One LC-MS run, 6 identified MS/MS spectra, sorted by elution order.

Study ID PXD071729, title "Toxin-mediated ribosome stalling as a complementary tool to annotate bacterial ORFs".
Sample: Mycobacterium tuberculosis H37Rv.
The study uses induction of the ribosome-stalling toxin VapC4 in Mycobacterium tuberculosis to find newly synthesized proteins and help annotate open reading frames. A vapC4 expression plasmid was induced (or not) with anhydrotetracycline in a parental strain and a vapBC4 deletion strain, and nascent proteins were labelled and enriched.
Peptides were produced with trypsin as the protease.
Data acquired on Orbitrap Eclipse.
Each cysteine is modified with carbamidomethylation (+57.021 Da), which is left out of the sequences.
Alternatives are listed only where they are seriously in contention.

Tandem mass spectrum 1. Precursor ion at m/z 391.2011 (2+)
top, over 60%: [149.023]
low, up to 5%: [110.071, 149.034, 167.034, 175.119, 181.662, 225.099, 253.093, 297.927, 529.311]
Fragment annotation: y1 +R (175.119); y5 (529.311); b2 +DH (253.093); a2 (225.099); imm H (110.071)
Ranking:
1. DHPSAVR - 0.90
Formula: C32H52N12O11
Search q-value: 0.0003
Order not fixed by the main ion series: D1-H2, P3-V6

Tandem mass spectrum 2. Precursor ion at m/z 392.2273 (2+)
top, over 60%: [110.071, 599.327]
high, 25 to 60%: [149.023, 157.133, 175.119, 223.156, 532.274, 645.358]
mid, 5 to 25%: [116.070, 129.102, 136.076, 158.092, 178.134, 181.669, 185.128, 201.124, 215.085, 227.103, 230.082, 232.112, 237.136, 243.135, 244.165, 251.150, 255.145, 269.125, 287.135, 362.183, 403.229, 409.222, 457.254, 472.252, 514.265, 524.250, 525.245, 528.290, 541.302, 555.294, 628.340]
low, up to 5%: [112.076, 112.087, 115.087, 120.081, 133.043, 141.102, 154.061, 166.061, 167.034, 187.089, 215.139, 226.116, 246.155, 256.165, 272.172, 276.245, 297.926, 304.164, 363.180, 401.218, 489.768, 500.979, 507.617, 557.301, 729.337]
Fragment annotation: y1 +R (175.119); y2 +P (272.172); y4 +GQ (457.254); y5 +A (528.290); y6 +A (599.327); b2 +AL (185.128); b3 +A (256.165); y1-NH3 (158.092); y2-NH3 (255.145); a2 (157.133); imm R-NH3 (112.087)
Ranking:
1. ALAAGQPR - 0.99
Formula: C33H58N12O10
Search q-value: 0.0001
Order not fixed by the main ion series: A1-L2, G5-Q6

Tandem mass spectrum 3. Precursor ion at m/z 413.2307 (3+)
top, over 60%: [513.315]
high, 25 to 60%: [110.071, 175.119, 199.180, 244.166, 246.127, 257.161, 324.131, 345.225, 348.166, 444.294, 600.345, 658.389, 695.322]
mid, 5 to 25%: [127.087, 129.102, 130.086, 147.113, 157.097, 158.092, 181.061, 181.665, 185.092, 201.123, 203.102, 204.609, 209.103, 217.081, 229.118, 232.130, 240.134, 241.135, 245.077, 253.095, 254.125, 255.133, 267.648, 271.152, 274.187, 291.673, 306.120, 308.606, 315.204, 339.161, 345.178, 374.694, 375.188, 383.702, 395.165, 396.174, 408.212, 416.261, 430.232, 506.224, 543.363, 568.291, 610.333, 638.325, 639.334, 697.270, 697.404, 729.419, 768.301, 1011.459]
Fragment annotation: y1 +R (175.119); y2 +V (274.187); y3 +A (345.225); y4 +V (444.294); y5 +V (543.363); y6 +D (658.389); b2 +NR (271.152); b3 +H (408.212); b3^2+ (204.609); b4^2+ +T (255.133); b6 +AD (695.322); b6^2+ (348.166); y1-NH3 (158.092); y2-NH3 (257.161); b2-NH3 (254.125); b4-H2O^2+ (246.127); b6-H2O^2+ (339.161); imm H (110.071)
Ranking:
1. NRHTADVVAVR - 0.99
Formula: C51H88N20O16
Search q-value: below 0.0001
Order not fixed by the main ion series: N1-R2

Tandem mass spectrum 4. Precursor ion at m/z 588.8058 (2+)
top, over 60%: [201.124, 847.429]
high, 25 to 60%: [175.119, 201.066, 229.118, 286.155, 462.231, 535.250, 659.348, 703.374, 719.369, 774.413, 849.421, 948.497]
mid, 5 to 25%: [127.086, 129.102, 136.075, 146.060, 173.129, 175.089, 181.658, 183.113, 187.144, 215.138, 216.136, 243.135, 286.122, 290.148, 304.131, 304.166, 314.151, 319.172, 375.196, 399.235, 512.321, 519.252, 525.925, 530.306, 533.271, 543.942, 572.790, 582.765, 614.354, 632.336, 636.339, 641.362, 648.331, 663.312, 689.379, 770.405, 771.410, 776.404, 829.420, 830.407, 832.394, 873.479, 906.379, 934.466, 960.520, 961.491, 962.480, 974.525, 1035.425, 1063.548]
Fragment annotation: y1 +R (175.119); y2 +D (290.148); y5 +SAA (519.252); y6 +L (632.336); y7 +A (703.374); y8 +A (774.413); y9 +V (873.479); y10 +T (974.525); b3 +AMT (304.131); b3-H2O (286.122); a2 (175.089)
Ranking:
1. AMTVAALSAADR - 0.99
Formula: C48H85N15O17S
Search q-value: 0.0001
Order not fixed by the main ion series: A1-M2, S8-A10
Looks chimeric with: RLEIEEM[Oxidation]ALSKEEDEASAER (4+, m/z 588.53): y3 (375.196); b3 (399.235); y4 (462.231); b4 (512.321); y5 (533.271); b5 (641.362); b6 (770.405); y8 (906.379); y9 (1035.425)

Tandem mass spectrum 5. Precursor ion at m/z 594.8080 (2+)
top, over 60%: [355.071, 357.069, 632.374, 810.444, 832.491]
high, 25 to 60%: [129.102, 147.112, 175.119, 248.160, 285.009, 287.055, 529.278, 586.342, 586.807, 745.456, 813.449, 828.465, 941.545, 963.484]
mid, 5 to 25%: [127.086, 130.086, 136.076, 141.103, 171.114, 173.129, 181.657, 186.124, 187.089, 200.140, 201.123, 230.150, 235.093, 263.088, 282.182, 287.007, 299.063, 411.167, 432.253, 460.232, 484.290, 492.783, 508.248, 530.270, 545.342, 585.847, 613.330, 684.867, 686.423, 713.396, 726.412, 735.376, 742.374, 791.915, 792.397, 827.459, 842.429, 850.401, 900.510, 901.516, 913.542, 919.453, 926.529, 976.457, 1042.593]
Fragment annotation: y1 +K (147.112); y2 +T (248.160); y4 +HV (484.290); y7 +TLD (813.449); y8 +I (926.529); b2 +MM (263.088); y1-H2O (129.102); y1-NH3 (130.086); y2-H2O (230.150); a2 (235.093)
Ranking:
1. MMITLDHVTK - 0.90
Formula: C51H89N13O15S2
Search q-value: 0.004
Order not fixed by the main ion series: T4-D6, H7-V8

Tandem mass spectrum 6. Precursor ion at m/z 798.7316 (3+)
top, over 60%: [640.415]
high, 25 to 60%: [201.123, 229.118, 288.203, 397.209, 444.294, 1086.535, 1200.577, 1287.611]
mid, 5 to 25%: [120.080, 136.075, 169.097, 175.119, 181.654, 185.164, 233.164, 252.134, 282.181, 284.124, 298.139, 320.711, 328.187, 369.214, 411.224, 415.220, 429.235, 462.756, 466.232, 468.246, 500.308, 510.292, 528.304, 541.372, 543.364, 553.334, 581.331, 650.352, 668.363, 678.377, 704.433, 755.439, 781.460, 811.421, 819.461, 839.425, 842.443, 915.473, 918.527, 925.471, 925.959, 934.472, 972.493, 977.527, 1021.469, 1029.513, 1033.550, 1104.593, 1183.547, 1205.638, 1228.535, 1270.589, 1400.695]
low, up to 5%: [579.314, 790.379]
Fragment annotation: y5 (541.372); y6 +Y (704.433); y7 +D (819.461); y8 +V (918.527); y9 +D (1033.550); y10 +A (1104.593); y11 +T (1205.638); b9 (1021.469); y2-NH3 (201.123); a2 (233.164); imm F (120.080); imm Y (136.075)
Ranking:
1. FLDQLDAM[Oxidation]APATADVDYPLLAK - 0.90
Formula: C108H168N24O35S
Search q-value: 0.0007
Order not fixed by the main ion series: F1-A9, P10-A11, P18-K22